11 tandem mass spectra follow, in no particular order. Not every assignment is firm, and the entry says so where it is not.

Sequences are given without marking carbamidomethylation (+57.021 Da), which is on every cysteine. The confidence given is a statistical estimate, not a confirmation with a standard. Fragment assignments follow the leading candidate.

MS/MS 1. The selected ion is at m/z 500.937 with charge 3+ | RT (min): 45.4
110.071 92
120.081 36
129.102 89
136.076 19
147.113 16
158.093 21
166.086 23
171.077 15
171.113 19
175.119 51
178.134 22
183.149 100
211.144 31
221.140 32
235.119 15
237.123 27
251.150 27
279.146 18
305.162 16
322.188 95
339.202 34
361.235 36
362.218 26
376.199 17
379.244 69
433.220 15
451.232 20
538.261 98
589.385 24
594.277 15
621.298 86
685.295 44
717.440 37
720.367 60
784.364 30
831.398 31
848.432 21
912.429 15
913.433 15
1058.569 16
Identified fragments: 175.119 = y1 +R, 322.188 = y2 +F, 451.232 = y3 +E, 538.261 = y4 +S, 685.295 = y5 +M[+15.9949], 784.364 = y6 +V, 912.429 = y7 +Q, 379.244 = b3 +KIH, 589.385 = b5 +PL, 717.440 = b6 +Q, 158.093 = y1-17, 305.162 = y2-17, 433.220 = y3-18, 621.298 = y5-64, 720.367 = y6-64, 1058.569 = y9-64, 361.235 = b3-18, 362.218 = b3-17, 183.149 = internal PL-28, 211.144 = internal PL, 235.119 = internal HP, 251.150 = internal IH, 339.202 = internal PLQ, 110.071 = H immonium, 120.081 = F immonium, 913.433 = y7 iso1
Candidates, best first:
* KIHPLQVM[+15.9949]SEFR [0.99]
Calculated mass: 1499.7919 Da
Explained intensity: 75%
Protein's organism: Homo sapiens

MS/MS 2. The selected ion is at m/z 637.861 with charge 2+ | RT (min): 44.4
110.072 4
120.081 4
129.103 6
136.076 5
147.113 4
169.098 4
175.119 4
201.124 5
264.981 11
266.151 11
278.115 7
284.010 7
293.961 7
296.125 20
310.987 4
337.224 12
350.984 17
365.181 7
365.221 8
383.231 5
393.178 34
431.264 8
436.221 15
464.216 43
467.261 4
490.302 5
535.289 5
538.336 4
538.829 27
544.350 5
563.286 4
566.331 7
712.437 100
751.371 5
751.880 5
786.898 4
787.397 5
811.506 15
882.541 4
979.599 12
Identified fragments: 147.113 = y1 +K, 431.264 = y5, 544.350 = y6 +L, 712.437 = y8 +PA, 811.506 = y9 +V, 882.541 = y10 +A, 979.599 = y11 +P, 490.302 = y11(2+), 538.829 = y12(2+) +P, 296.125 = b3 +[-17.0265]-QSP, 393.178 = b4 +P, 464.216 = b5 +A, 563.286 = b6 +V, 129.103 = y1-18, 278.115 = b3-18, 365.181 = a4, 436.221 = a5, 535.289 = a6, 169.098 = internal PA, 266.151 = internal PPA, 365.221 = internal PPAV, 467.261 = internal PALGAG
Candidates, best first:
* [-17.0265]-QSPPAVPALGAGVK [0.99]
Calculated mass: 1273.7030 Da
Explained intensity: 75%
Protein's organism: Homo sapiens

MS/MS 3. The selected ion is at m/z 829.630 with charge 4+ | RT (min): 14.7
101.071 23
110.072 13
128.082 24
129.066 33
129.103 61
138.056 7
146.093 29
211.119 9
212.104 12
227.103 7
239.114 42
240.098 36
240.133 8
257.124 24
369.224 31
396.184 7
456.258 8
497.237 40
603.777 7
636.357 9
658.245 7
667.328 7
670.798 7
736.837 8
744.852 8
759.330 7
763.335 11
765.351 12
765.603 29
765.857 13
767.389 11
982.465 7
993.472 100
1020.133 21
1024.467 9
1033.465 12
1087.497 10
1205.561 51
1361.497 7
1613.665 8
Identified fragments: 369.224 = y3 +PPR, 456.258 = y4 +S, 767.389 = y7 +SSH, 993.472 = y9 +PE, 497.237 = y9(2+), 1205.561 = y11 +PD, 667.328 = y12(2+) +K, 1020.133 = y28(3+), 765.351 = y28(4+), 257.124 = b2 +QQ, 239.114 = b2-18, 240.098 = b2-17, 101.071 = a1, 129.066 = internal GA, 212.104 = internal PN, 227.103 = internal PE, 110.072 = H immonium, 765.603 = y28(4+) iso1, 765.857 = y28(4+) iso2
Candidates, best first:
* QQPPNSFSQQHSETQGAEKPDPESSHSPPR with an M+1 precursor [0.20]
* QQPPNSFSQQHSETQ[+0.9840]GAEKPDPESSHSPPR [0.15]
* QQPPN[+0.9840]SFSQQHSETQGAEKPDPESSHSPPR [0.10]
* QQPPNSFSQQ[+0.9840]HSETQGAEKPDPESSHSPPR [0.05]
* anything else [0.50]

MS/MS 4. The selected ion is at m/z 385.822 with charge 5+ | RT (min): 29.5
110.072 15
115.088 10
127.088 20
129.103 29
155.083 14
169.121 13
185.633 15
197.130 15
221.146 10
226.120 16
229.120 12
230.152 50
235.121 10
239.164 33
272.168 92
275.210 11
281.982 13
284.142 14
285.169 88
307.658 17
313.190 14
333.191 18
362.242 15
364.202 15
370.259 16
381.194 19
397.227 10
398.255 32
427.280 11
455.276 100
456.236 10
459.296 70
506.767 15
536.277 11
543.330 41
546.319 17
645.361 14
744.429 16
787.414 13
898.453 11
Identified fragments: 275.210 = y2 +KK, 362.242 = y3 +S, 459.296 = y4 +P, 230.152 = y4(2+), 645.361 = y6 +AD, 744.429 = y7 +V, 546.319 = y10(2+) +PHL, 285.169 = b2 +RQ, 398.255 = b3 +L, 455.276 = b4 +G, 129.103 = y1-18, 221.146 = y4-18(2+), 364.202 = y7-17(2+), 370.259 = a3, 427.280 = a4, 127.088 = internal GP-28, 155.083 = internal GP, 226.120 = internal PQ, 235.121 = internal PH, 313.190 = internal PSK, 110.072 = H immonium
Candidates, best first:
* RQLGPQGPPHLVADPSKK [0.99]
Calculated mass: 1924.0643 Da
Explained intensity: 60%
Protein's organism: Homo sapiens

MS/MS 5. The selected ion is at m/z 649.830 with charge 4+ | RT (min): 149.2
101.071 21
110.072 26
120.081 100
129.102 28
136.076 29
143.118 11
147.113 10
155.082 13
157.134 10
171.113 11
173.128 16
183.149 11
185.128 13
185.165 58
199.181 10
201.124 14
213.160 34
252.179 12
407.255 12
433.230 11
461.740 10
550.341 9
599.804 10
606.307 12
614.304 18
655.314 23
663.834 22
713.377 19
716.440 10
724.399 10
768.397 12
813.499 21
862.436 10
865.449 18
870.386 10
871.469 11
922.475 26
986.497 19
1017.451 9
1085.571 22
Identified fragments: 147.113 = y1 +K, 655.314 = y7, 768.397 = y8 +L, 865.449 = y9 +P, 433.230 = y9(2+), 922.475 = y10 +G, 461.740 = y10(2+), 614.304 = b5, 713.377 = b6 +V, 599.804 = b11(2+), 663.834 = b12(2+) +Q, 129.102 = y1-18, 143.118 = internal LG-28, 155.082 = internal PG, 171.113 = internal LG, 173.128 = internal TV-28, 201.124 = internal TV, 101.071 = Q immonium, 110.072 = H immonium, 120.081 = F immonium, 136.076 = Y immonium
Candidates, best first:
* YKGQHVPGSPFQFTVGPLGEGGAHK with an M+1 precursor [0.65]
* YKGQHVPGSPFQ[+0.9840]FTVGPLGEGGAHK [0.20]
Protein's organism: Homo sapiens

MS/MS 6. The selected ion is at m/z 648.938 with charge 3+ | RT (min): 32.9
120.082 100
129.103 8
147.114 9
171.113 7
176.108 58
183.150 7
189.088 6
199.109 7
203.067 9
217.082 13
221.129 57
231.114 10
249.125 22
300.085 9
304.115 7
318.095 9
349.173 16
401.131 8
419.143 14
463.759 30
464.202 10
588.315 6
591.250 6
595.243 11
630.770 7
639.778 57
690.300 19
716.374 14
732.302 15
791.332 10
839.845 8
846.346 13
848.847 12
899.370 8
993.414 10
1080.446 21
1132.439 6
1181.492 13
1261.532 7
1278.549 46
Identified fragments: 147.114 = y1 +K, 349.173 = y3 +SD, 464.202 = y4 +D, 595.243 = y5 +M, 732.302 = y6 +H, 846.346 = y7 +N, 993.414 = y8 +F, 1080.446 = y9 +S, 1181.492 = y10 +T, 591.250 = y10(2+), 1278.549 = y11 +P, 639.778 = y11(2+), 690.300 = y12(2+) +T, 791.332 = y14(2+) +SD, 848.847 = y15(2+) +N[+0.9840], 899.370 = y16(2+) +T, 249.125 = b2 +FT, 129.103 = y1-18, 1261.532 = y11-17, 630.770 = y11-18(2+), 839.845 = y15-18(2+), 231.114 = b2-18, 221.129 = a2, 171.113 = internal TP-28, 189.088 = internal TS, 199.109 = internal TP, 203.067 = internal N[+0.9840]S, 217.082 = internal TN[+0.9840], 300.085 = internal N[+0.9840]SD-18, 304.115 = internal TN[+0.9840]S, 318.095 = internal N[+0.9840]SD, 419.143 = internal TN[+0.9840]SD, 120.082 = F immonium
Candidates, best first:
* FTN[+0.9840]SDTPTSFNHMDSDK [0.99]
Calculated mass: 1943.7843 Da
Explained intensity: 82%
Protein's organism: Homo sapiens

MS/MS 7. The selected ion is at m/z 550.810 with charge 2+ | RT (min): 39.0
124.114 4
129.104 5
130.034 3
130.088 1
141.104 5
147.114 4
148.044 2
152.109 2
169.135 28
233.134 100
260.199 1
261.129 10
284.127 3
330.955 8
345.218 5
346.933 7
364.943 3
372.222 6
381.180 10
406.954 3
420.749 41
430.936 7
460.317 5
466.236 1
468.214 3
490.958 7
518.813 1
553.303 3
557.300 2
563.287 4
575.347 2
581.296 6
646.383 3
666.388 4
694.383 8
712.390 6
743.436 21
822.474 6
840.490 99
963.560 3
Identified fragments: 147.114 = y1 +K, 260.199 = y2 +L, 460.317 = y4 +SL, 575.347 = y5 +D, 646.383 = y6 +A, 743.436 = y7 +P, 372.222 = y7(2+), 840.490 = y8 +P, 420.749 = y8(2+), 261.129 = b2 +M[+15.9949]I, 129.104 = y1-18, 130.088 = y1-17, 822.474 = y8-18, 233.134 = a2, 518.813 = p-64(2+), 284.127 = internal PAD, 381.180 = internal PPAD, 468.214 = internal PPADS, 581.296 = internal PPADSL
Candidates, best first:
* M[+15.9949]IPPADSLLK [0.99]
Calculated mass: 1099.5947 Da
Explained intensity: 74%
Protein's organism: Homo sapiens

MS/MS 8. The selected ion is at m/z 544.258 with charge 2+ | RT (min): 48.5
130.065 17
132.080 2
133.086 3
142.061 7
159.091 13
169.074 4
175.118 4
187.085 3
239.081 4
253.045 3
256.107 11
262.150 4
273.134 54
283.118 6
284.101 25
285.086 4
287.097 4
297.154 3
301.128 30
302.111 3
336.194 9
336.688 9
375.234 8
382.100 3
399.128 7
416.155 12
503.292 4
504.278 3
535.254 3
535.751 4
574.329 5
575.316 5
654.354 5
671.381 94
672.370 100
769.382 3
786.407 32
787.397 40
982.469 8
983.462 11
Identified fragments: 175.118 = y1 +R, 262.150 = y2 +S, 375.234 = y3 +L, 504.278 = y4 +Q[+0.9840], 575.316 = y5 +A, 672.370 = y6 +P, 336.688 = y6(2+), 787.397 = y7 +D, 301.128 = b2 +NW, 416.155 = b3 +D, 654.354 = y6-18, 769.382 = y7-18, 283.118 = b2-18, 284.101 = b2-17, 399.128 = b3-17, 273.134 = a2, 535.254 = p-18(2+), 535.751 = p-17(2+), 302.111 = internal WD, 159.091 = W immonium
Candidates, best first:
* NWDPAQ[+0.9840]LSR [0.85]
* anything else [0.15]
Calculated mass: 1086.5094 Da
Explained intensity: 59%
Protein's organism: Homo sapiens

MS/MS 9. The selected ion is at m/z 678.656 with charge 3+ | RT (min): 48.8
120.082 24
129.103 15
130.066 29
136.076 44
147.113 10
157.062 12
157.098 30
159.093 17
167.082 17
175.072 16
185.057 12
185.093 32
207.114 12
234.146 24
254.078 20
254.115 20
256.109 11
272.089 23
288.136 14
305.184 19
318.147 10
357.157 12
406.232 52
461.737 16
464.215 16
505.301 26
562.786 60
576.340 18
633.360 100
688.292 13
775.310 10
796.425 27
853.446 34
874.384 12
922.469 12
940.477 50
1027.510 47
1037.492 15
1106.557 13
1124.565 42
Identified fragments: 147.113 = y1 +K, 234.146 = y2 +S, 305.184 = y3 +A, 406.232 = y4 +T, 505.301 = y5 +V, 576.340 = y6 +A, 633.360 = y7 +G, 796.425 = y8 +Y, 853.446 = y9 +G, 940.477 = y10 +S, 1027.510 = y11 +S, 1124.565 = y12 +P, 562.786 = y12(2+), 129.103 = y1-18, 922.469 = y10-18, 461.737 = y10-18(2+), 1106.557 = y12-18, 185.057 = b2-18, 272.089 = b3-18, 175.072 = a2, 157.098 = internal PS-28, 167.082 = internal PS-18, 185.093 = internal PS, 288.136 = internal TW, 120.082 = F immonium, 136.076 = Y immonium, 159.093 = W immonium
Candidates, best first:
* N[+0.9840]SSFTWSVPSSGYGAVTASK [0.99]
Calculated mass: 2032.9378 Da
Explained intensity: 81%
Protein's organism: Homo sapiens

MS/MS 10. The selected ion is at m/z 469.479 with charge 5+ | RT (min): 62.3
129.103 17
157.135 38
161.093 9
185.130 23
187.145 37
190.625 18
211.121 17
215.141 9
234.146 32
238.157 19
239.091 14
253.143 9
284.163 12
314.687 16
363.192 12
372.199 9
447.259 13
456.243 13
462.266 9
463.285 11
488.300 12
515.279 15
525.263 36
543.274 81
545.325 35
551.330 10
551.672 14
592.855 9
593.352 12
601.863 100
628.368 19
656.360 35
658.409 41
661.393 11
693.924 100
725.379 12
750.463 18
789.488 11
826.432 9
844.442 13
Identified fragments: 234.146 = y2 +SK, 363.192 = y3 +E, 661.393 = y6 +KAV, 789.488 = y7 +K, 488.300 = y9(2+) +SV, 545.325 = y10(2+) +N, 601.863 = y11(2+) +L, 658.409 = y12(2+) +I, 693.924 = y13(2+) +A, 750.463 = y14(2+) +I, 456.243 = b4, 543.274 = b5 +S, 656.360 = b6 +L, 372.199 = b7(2+) +S, 844.442 = b8 +T, 129.103 = y1-18, 592.855 = y11-18(2+), 593.352 = y11-17(2+), 211.121 = b2-17, 525.263 = b5-18, 725.379 = b7-18, 826.432 = b8-18, 515.279 = a5, 628.368 = a6, 157.135 = internal IA-28, 185.130 = internal IA, 187.145 = internal TI-28, 215.141 = internal TI
Candidates, best first:
* ARPMSLSTIAILNSVKKAVESK [0.99]
Calculated mass: 2342.3356 Da
Explained intensity: 84%
Protein's organism: Homo sapiens

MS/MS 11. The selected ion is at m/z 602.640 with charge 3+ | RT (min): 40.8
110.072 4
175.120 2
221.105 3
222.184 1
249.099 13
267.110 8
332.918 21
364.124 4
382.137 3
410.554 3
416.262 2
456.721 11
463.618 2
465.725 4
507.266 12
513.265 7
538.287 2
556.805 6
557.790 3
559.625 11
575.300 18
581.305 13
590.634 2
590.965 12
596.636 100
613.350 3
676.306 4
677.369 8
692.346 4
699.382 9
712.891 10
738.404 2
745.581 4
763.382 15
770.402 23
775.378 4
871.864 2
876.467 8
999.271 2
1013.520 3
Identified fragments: 175.120 = y1 +R, 416.262 = y4 +AGL, 692.346 = y6 +M[+15.9949]E, 763.382 = y7 +A, 876.467 = y8 +I, 1013.520 = y9 +H, 507.266 = y9(2+), 556.805 = y10(2+) +V, 613.350 = y11(2+) +I, 677.369 = y12(2+) +Q, 712.891 = y13(2+) +A, 770.402 = y14(2+) +D, 559.625 = y15(3+) +H, 267.110 = b2 +EH, 382.137 = b3 +D, 465.725 = b8(2+), 557.790 = b10(2+) +IA, 699.382 = y7-64, 738.404 = y14-64(2+), 249.099 = b2-18, 364.124 = b3-18, 676.306 = b6-18, 775.378 = b7-18, 456.721 = b8-18(2+), 513.265 = b9-18(2+), 581.305 = p-64(3+), 596.636 = p-18(3+), 110.072 = H immonium
Candidates, best first:
* EHDAQIVHIAM[+15.9949]EAGLR [0.99]
Calculated mass: 1804.8890 Da
Explained intensity: 80%
Protein's organism: Homo sapiens

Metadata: This sample is of Homo sapiens origin. Digestion: trypsin. Fragmentation | HCD.